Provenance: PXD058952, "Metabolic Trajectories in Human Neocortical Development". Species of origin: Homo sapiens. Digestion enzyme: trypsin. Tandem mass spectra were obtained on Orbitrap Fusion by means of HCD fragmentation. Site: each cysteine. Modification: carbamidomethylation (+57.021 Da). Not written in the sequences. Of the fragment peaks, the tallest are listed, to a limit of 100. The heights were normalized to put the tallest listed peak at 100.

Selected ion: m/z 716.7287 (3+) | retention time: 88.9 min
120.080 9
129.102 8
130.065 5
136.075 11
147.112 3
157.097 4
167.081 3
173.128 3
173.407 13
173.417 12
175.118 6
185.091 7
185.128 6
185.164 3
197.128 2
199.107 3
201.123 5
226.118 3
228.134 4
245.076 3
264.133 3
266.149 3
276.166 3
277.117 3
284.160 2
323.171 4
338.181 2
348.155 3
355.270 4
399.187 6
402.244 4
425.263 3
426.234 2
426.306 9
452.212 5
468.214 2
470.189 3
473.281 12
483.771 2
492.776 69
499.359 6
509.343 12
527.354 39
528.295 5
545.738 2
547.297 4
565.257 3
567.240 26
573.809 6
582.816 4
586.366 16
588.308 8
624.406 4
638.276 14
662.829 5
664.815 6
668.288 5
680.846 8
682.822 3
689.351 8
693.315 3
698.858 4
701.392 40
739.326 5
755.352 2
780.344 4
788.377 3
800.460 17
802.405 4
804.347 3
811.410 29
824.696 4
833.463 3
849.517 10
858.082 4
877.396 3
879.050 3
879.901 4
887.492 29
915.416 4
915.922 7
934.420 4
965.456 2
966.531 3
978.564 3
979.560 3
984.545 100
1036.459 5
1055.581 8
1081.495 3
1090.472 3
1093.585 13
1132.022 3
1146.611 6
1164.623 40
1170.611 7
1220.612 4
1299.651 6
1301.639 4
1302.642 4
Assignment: KILATPPQEDAPSVDIANIR
Posterior probability: 0.99
Formula: C94H158N26O31
Calculated mass: 2147.1586 Da
Precursor mass error: +2.6 ppm
Share of listed intensity explained: 72%
Protein: Transketolase (TKT, P29401)
Protein positions: 283-302
Taxon: Homo sapiens
Neutral mass: 2147.164 Da
Stretches of unproven order: K1-L3, P7-Q8, N18-I19
Ions assigned: 157.10 -> PS-CO internal, 167.08 -> PS-H2O internal, 175.12 -> y1, 185.09 -> PS internal, 185.13 -> LA internal, 199.11 -> TP internal, 226.12 -> PQ internal, 228.13 -> NI internal, 245.08 -> ED internal, 266.15 -> PSV-H2O internal, 284.16 -> PSV internal, 323.17 -> PPQ internal, 355.27 -> b3, 399.19 -> PSVD internal, 402.24 -> y3, 425.26 -> b8++, 426.31 -> b4, 452.21 -> PPQE internal, 470.19 -> PQED internal, 473.28 -> y4, 483.77 -> y9-H2O++, 492.78 -> y9++, 499.36 -> a5, 509.34 -> b5-H2O, 527.35 -> b5, 528.30 -> y10++, 547.30 -> b10++, 567.24 -> PPQED internal, 573.81 -> b11-H2O++, 582.82 -> b11++, 586.37 -> y5, 624.41 -> b6, 638.28 -> PPQEDA internal, 701.39 -> y6, 800.46 -> y7, 802.41 -> y15-H2O++, 811.41 -> y15++, 849.52 -> b8, 887.49 -> y8, 966.53 -> y9-H2O, 978.56 -> b9, 984.55 -> y9, 1055.58 -> y10, 1093.59 -> b10, 1146.61 -> b11-H2O, 1164.62 -> b11, 1170.61 -> y11, 1299.65 -> y12